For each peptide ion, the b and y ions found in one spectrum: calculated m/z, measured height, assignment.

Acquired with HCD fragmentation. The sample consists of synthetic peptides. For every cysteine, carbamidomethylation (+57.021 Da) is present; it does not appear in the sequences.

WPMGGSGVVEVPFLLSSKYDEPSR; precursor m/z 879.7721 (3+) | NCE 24
[359.204]=33 "y3"
[488.246]=67 "y4"
[766.337]=33 "y6"
[769.896]=100 "y13^2"
[933.486]=67 "y16^2"
[1011.531]=33 "y18^2"
[1068.496]=67 "y9"
[1075.535]=33 "b20^2"
[1099.524]=67 "b11"
[1112.068]=67 "y21^2"
[1177.589]=67 "y22^2"

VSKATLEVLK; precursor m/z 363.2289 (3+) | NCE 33
[147.113]=100 "y1"
[180.136]=1 "y3^2"
[187.108]=6 "b2"
[260.197]=91 "y2"
[315.203]=3 "b3"
[359.265]=43 "y3"
[386.240]=7 "b4"
[451.289]=14 "y8^2"
[487.287]=15 "b5"
[488.308]=41 "y4"
[494.806]=8 "y9^2"
[600.372]=3 "b6"
[601.392]=16 "y5"
[702.440]=29 "y6"
[729.414]=9 "b7"
[773.477]=72 "y7"

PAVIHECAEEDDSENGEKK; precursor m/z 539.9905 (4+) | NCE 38
[147.113]=47 "y1"
[169.097]=100 "b2"
[259.658]=25 "b5^2"
[268.166]=71 "b3"
[275.208]=87 "y2"
[288.161]=4 "y5^2"
[324.179]=6 "b6^2"
[381.250]=23 "b4"
[396.198]=22 "y7^2"
[404.195]=49 "b7^2"
[404.250]=7 "y3"
[439.713]=48 "b8^2"
[453.712]=6 "y8^2"
[461.272]=79 "y4"
[504.234]=65 "b9^2"
[511.225]=4 "y9^2"
[518.309]=34 "b5"
[568.756]=38 "b10^2"
[575.315]=99 "y5"
[626.269]=29 "b11^2"
[647.351]=34 "b6"
[683.783]=26 "b12^2"
[704.357]=39 "y6"
[791.389]=48 "y7"
[807.382]=24 "b7"
[878.419]=41 "b8"
[888.852]=4 "y15^2"
[906.416]=21 "y8"
[1007.461]=35 "b9"
[1021.443]=24 "y9"
[1136.504]=6 "b10"
[1150.486]=9 "y10"
[1251.531]=6 "b11"
[1279.528]=4 "y11"

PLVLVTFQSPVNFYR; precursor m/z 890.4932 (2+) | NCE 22
[175.119]=7 "y1"
[211.144]=21 "b2"
[310.213]=41 "b3"
[338.182]=11 "y2"
[423.297]=50 "b4"
[485.251]=6 "y3"
[522.365]=58 "b5"
[599.294]=9 "y4"
[623.413]=26 "b6"
[735.891]=3 "y12^2"
[770.481]=16 "b7"
[785.425]=8 "y13^2"
[795.415]=45 "y6"
[882.447]=81 "y7"
[898.540]=33 "b8"
[985.572]=24 "b9"
[1010.505]=52 "y8"
[1157.574]=43 "y9"
[1181.693]=5 "b11"
[1258.621]=100 "y10"
[1295.736]=3 "b12"
[1357.690]=38 "y11"
[1442.804]=7 "b13"
[1470.774]=25 "y12"
[1569.842]=8 "y13"
[1605.868]=5 "b14"

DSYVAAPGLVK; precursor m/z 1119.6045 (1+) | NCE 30
[246.181]=5 "y2"
[366.130]=9 "b3"
[416.287]=2 "y4"
[465.198]=10 "b4"
[513.340]=100 "y5"
[536.235]=14 "b5"
[584.377]=24 "y6"
[607.272]=13 "b6"
[655.414]=12 "y7"
[874.430]=5 "b9"

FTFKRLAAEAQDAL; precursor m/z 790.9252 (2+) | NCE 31
[132.102]=5 "y1"
[203.139]=6 "y2"
[249.123]=11 "b2"
[318.166]=2 "y3"
[524.287]=2 "b4"
[532.798]=11 "b9^2"
[568.317]=14 "b10^2"
[632.346]=13 "b11^2"
[666.867]=4 "y12^2"
[680.388]=8 "b5"
[689.859]=100 "b12^2"
[725.378]=24 "b13^2"
[793.472]=5 "b6"
[864.509]=14 "b7"
[935.546]=16 "b8"
[1057.564]=5 "y10"
[1064.589]=21 "b9"
[1135.626]=17 "b10"
[1263.684]=11 "b11"
[1378.711]=6 "b12"

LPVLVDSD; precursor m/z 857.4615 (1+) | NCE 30
[211.144]=28 "b2"
[221.077]=3 "y2"
[310.213]=100 "b3"
[336.104]=7 "y3"
[423.297]=50 "b4"
[435.172]=2 "y4"
[522.365]=19 "b5"
[548.256]=7 "y5"
[637.392]=15 "b6"
[724.424]=3 "b7"
[744.377]=8 "y7"

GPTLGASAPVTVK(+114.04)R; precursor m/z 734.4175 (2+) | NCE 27
[155.081]=5 "b2"
[175.119]=4 "y1"
[256.129]=21 "b3"
[369.213]=7 "b4"
[417.257]=5 "y2"
[426.235]=4 "b5"
[497.272]=9 "b6"
[516.325]=3 "y3"
[550.315]=1 "y10^2"
[584.304]=6 "b7"
[606.857]=6 "y11^2"
[617.373]=6 "y4"
[655.341]=14 "b8"
[657.380]=1 "y12^2"
[705.907]=3 "y13^2"
[716.441]=3 "y5"
[813.494]=100 "y6"
[851.462]=2 "b10"
[884.531]=30 "y7"
[971.563]=52 "y8"
[1042.600]=24 "y9"
[1099.622]=67 "y10"
[1212.706]=10 "y11"
[1293.716]=2 "b13"
[1313.754]=6 "y12"

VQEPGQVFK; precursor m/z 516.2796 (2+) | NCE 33
[147.113]=60 "y1"
[228.134]=59 "b2"
[294.181]=17 "y2"
[338.195]=17 "y6^2"
[357.177]=12 "b3"
[393.250]=14 "y3"
[466.745]=28 "y8^2"
[511.251]=4 "b5"
[521.308]=25 "y4"
[578.330]=38 "y5"
[675.382]=100 "y6"
[804.425]=100 "y7"
[932.484]=88 "y8"